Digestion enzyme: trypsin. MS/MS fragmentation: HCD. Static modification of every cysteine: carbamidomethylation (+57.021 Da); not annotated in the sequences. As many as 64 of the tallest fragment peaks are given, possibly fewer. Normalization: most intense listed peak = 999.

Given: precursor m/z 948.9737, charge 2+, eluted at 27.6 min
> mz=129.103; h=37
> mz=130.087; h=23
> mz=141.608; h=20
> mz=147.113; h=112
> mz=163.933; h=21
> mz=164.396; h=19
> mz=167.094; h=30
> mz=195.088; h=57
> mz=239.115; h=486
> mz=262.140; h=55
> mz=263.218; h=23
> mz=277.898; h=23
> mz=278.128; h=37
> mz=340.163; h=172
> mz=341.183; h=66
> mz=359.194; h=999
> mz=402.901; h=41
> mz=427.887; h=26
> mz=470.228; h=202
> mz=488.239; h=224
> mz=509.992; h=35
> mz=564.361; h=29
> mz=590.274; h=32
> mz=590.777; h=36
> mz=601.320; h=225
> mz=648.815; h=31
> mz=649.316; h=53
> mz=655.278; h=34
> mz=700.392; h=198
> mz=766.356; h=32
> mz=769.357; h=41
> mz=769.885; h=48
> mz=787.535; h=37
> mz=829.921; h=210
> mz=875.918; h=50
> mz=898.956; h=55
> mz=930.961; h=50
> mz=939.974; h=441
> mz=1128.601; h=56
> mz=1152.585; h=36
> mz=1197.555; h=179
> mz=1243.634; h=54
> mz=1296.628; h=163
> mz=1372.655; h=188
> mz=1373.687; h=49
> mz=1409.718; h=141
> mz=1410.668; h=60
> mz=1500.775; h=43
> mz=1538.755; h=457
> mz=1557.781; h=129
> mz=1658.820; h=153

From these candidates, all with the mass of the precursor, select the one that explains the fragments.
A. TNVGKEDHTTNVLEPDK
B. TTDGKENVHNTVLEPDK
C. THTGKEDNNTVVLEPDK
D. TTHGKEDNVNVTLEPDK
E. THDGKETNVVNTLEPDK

Best fit: C

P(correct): 99%
Peaks accounted for:
147.113: y1
262.140: y2
359.194: y3
488.239: y4
601.320: y5
700.392: y6
1128.601: y10
1243.634: y11
1372.655: y12
1500.775: y13
1557.781: y14
1658.820: y15
829.921: y15²⁺
239.115: b2
340.163: b3
769.357: b7
1197.555: b11
1296.628: b12
648.815: b12²⁺
1409.718: b13
1538.755: b14
769.885: b14²⁺
875.918: b16²⁺
129.103: y1-H2O
130.087: y1-NH3
341.183: y3-H2O
470.228: y4-H2O
590.274: b11-H2O²⁺
590.777: b11-NH3²⁺
939.974: parent-H2O²⁺